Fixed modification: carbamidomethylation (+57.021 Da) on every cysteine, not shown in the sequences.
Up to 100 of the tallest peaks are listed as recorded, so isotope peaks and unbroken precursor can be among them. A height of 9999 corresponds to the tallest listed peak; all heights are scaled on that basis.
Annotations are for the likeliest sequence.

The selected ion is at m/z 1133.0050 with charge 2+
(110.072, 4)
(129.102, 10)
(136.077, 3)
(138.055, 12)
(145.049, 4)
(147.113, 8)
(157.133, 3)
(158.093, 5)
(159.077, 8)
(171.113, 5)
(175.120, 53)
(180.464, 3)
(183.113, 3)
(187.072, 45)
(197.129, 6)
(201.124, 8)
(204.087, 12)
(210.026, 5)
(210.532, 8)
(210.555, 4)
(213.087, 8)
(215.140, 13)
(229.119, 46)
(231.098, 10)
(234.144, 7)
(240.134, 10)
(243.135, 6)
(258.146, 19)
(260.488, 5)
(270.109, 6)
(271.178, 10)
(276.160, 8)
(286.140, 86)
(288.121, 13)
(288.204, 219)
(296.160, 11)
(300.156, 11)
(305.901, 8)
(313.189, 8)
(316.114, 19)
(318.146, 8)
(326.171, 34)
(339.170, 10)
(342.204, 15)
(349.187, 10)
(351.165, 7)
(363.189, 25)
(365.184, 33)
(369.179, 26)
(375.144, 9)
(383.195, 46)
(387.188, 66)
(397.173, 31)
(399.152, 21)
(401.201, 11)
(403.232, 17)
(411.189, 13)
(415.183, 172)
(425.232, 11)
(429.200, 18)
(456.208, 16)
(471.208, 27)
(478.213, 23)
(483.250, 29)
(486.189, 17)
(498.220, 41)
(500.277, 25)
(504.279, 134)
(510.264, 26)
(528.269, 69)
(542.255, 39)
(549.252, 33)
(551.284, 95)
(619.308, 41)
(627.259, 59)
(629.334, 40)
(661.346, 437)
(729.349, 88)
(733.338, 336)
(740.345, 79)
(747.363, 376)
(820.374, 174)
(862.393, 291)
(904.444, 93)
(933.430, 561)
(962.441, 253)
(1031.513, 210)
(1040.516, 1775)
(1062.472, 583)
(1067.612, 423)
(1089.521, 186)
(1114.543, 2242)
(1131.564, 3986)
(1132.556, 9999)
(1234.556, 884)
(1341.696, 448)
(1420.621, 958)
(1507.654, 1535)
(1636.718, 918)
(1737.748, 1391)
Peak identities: 175.120 (y1 +R), 288.204 (y2 +I), 403.232 (y3 +D), 504.279 (y4 +T), 619.308 (y5 +D), 747.363 (y6 +Q), 862.393 (y7 +D), 933.430 (y8 +A), 1062.472 (y9 +E), 1234.556 (y11 +TA), 1420.621 (y13 +GE), 1507.654 (y14 +S), 1737.748 (y16 +TE), 187.072 (b2 +GE), 286.140 (b3 +V), 415.183 (b4 +E), 528.269 (b5 +I), 158.093 (y1-NH3), 271.178 (y2-NH3), 729.349 (y6-H2O), 397.173 (b4-H2O), 740.345 (b7-H2O), 159.077 (a2), 258.146 (a3), 387.188 (a4), 500.277 (a5), 197.129 (IT-H2O internal), 201.124 (EV-CO internal), 213.087 (TE-H2O internal), 215.140 (IT internal), 229.119 (EV internal), 231.098 (TE internal), 243.135 (EI internal), 270.109 (GET-H2O internal), 288.121 (GET internal), 316.114 (EAD internal), 342.204 (VEI internal)
Peptide: GEVEITESGETAEADQDTDIR (99%)
PTMs: none
Formula: C90H145N25O43
Theoretical neutral mass: 2263.9928 Da
Precursor error: +1.2 ppm
Matched intensity: 26%
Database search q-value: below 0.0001
Observed mass: 2263.995 Da
Order taken from the database: G1-E2, T6-E7, G9-E10, T11-A12

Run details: The study covers Homo sapiens and Toxoplasma gondii RH. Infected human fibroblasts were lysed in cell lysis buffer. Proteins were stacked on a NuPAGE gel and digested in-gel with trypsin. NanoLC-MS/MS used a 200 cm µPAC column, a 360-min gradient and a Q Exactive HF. Experimental condition: strain: RH AP2XII-1 mAID / AP2XI-2 mAID; material: infected human foreskin fibroblast cells; genotype: AP2XII-1 and AP2XI-2 conditional double knockdown (auxin-inducible degron); treatment: indole-3-acetic acid (AP2 depletion); time: 48 h; medium: DMEM with 10% fetal bovine serum. Protease for the digest: trypsin. Instrument for these spectra: Q Exactive HF.